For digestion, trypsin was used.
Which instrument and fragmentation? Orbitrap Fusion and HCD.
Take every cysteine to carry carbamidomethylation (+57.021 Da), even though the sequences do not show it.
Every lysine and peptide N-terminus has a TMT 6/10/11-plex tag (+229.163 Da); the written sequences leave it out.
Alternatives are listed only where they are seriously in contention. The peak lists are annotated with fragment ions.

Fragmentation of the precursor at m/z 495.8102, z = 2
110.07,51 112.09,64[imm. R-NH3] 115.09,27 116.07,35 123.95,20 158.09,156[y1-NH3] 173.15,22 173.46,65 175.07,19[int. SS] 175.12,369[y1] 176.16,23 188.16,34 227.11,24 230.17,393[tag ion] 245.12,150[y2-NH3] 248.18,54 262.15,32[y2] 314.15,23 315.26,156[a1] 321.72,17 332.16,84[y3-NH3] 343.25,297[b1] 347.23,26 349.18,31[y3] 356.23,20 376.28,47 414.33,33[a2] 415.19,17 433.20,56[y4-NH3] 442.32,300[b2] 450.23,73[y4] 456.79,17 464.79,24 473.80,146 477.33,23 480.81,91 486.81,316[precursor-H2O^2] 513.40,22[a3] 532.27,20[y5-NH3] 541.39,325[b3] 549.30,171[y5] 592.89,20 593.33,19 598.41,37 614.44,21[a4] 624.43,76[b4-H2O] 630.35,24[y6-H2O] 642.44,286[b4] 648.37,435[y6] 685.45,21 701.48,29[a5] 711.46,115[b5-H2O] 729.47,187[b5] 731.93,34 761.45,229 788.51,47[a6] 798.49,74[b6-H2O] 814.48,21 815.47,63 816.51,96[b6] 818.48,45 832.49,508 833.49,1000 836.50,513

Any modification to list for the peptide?
Negative.

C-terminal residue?
R, that is, arginine.

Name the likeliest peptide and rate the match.
LVVTSSR - 0.99

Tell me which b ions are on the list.
b1, b2, b3, b4, b5 and b6.